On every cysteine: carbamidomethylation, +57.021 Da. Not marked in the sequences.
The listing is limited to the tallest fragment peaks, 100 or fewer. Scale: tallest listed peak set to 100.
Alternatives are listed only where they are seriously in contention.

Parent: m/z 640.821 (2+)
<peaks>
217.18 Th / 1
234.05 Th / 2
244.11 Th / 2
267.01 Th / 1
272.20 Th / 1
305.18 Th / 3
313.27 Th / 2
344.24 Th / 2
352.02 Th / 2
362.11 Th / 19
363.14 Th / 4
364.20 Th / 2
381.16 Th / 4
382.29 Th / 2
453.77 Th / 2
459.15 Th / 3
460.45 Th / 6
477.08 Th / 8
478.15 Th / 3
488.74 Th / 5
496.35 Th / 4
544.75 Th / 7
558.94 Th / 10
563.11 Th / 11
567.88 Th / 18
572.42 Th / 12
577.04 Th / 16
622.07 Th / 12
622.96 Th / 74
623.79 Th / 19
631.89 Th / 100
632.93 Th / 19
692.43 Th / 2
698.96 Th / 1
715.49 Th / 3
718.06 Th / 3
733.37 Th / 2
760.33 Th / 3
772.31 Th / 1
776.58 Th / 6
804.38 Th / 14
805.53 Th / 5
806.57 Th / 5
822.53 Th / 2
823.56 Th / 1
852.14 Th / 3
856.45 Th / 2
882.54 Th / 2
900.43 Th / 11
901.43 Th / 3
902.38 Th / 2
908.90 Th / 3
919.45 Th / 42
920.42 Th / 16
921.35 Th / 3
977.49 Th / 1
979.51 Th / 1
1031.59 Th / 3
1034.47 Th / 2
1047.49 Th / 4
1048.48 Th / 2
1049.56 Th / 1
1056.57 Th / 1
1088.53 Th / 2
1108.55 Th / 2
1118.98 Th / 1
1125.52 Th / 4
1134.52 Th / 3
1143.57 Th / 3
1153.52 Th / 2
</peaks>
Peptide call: HSRPGPTAN[Deamidated]GASK
Chance of being right: 99%
Modified residues: deamidation on N9; Matched intensity: 53%; Backbone bonds with an ion: 8 of 12; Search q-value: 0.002; Species: Homo sapiens; Residues whose order the peaks leave open: S2-R3, P4-T7
Fragment matches: y2+ (234.05) | y3+ (305.18) | y4-H2O+ (344.24) | y4+ (362.11) | b3+ (381.16) | y5-H2O+ (459.15) | y5+ (477.08) | b12-H2O++ (558.94) | b12++ (567.88) | y12++ (572.42) | precursor-H2O++ (631.89) | b7+ (733.37) | b8+ (804.38) | b8+ isotope (805.53) | y10-H2O+ (882.54) | y10+ (900.43) | b9+ (919.45) | b9+ isotope (920.42) | b11+ (1047.49) | b11+ isotope (1048.48) | y12-H2O+ (1125.52) | b12+ (1134.52) | y12+ (1143.57)

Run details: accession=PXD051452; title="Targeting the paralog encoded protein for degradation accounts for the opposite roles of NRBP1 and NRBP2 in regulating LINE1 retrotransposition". This one is from Homo sapiens. Experimental condition: strain: MCF-7; material: cells; extract: immunoprecipitate, in-gel trypsin digest. Cleaved with trypsin. MS2 resolution: low (0.5 m/z tolerance).